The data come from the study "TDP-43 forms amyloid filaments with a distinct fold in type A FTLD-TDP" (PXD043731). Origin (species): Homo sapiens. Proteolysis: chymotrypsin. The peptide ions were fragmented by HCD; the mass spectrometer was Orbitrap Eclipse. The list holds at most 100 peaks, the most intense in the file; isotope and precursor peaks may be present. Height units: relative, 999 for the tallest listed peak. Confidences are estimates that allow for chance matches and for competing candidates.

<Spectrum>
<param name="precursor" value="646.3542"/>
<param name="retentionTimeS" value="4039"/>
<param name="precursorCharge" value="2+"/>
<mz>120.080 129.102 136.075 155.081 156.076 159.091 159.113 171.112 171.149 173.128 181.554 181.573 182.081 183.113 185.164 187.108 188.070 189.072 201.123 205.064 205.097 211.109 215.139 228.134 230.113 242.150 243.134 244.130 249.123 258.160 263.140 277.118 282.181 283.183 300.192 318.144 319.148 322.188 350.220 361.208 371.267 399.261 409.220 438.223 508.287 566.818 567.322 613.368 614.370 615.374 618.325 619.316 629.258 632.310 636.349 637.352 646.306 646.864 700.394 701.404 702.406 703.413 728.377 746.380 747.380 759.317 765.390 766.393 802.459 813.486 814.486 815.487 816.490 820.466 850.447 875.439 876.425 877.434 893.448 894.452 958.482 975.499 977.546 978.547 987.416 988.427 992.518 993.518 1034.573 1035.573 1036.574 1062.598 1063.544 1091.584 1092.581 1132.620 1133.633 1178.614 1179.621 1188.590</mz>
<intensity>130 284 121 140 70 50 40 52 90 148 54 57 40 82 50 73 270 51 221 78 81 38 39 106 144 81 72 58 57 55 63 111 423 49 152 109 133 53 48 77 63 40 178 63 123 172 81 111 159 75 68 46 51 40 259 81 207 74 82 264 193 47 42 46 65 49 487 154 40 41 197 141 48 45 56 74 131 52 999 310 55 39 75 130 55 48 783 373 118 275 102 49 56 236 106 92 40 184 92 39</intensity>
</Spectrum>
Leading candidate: LSVVQEQVSRF (0.99)
Calculated mass: 1290.6932 Da; Intensity explained: 51%; Bonds covered: 9 of 10; Protein: Cullin-9 (CUL9, Q8IWT3); Position in protein: 1477-1487; Protein's organism: Homo sapiens; Measured neutral mass: 1290.694 Da
What each peak is: 120.080 (imm F); 159.113 (internal SV-CO); 173.128 (a(2)); 183.113 (b(2)-H2O); 187.108 (internal SV); 201.123 (b(2)); 228.134 (internal VQ); 282.181 (b(3)-H2O); 283.183 (b(3)-H2O 13C); 300.192 (b(3)); 322.188 (y(2)); 371.267 (a(4)); 399.261 (b(4)); 409.220 (y(3)); 438.223 (y(7)-H2O++); 508.287 (y(4)); 619.316 (y(5)-NH3); 636.349 (y(5)); 637.352 (y(5) 13C); 747.380 (y(6)-H2O); 765.390 (y(6)); 766.393 (y(6) 13C); 875.439 (y(7)-H2O); 876.425 (y(7)-NH3); 877.434 (y(7)-NH3 13C); 893.448 (y(7)); 894.452 (y(7) 13C); 975.499 (y(8)-NH3); 992.518 (y(8)); 993.518 (y(8) 13C); 1091.584 (y(9)); 1092.581 (y(9) 13C); 1178.614 (y(10)); 1179.621 (y(10) 13C)